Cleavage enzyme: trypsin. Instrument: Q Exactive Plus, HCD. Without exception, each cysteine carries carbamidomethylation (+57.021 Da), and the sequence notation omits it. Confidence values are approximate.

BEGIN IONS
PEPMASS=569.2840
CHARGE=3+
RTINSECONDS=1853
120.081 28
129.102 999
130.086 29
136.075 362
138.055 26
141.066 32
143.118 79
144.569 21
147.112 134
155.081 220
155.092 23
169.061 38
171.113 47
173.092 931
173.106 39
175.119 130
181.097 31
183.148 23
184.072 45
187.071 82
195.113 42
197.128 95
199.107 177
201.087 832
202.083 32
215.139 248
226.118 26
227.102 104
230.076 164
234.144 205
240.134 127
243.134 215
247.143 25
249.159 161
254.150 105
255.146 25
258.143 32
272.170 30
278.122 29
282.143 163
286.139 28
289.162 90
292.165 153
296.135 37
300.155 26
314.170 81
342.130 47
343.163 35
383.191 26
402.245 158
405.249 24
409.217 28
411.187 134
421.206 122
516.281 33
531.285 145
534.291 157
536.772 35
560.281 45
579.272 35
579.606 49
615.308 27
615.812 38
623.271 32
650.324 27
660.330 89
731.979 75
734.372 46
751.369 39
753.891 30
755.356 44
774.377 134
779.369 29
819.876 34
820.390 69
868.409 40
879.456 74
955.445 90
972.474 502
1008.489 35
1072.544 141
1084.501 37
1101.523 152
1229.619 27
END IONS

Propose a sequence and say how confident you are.
AELYKEPTNEELNR - 99%

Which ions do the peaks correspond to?
Imm-Y	136.08
internal-PT-CO	171.11
a2	173.09
y1	175.12
internal-PT-H2O	181.10
internal-PT	199.11
b2	201.09
internal-EL-CO	215.14
internal-EP	227.10
internal-KE-H2O	240.13
internal-EL	243.13
internal-KE	258.14
y2	289.16
internal-YK	292.17
b3	314.17
y3	402.25
internal-LYK	405.25
internal-YKE	421.21
y4	531.29
internal-ELYK	534.29
b10-H2O^2	579.27
y10^2	615.31
y10^2 iso1	615.81
y5	660.33
b6	734.37
y6	774.38
y8-NH3	955.45
y8	972.47
y9	1101.52
y10	1229.62

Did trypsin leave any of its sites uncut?
1 (after K5).

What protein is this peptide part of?
Nucleolar protein 6 (NOL6, Q9H6R4), residues 58 to 71.

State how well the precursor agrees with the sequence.
m/z calculated: 569.2846. Resulting error: -1.0 ppm.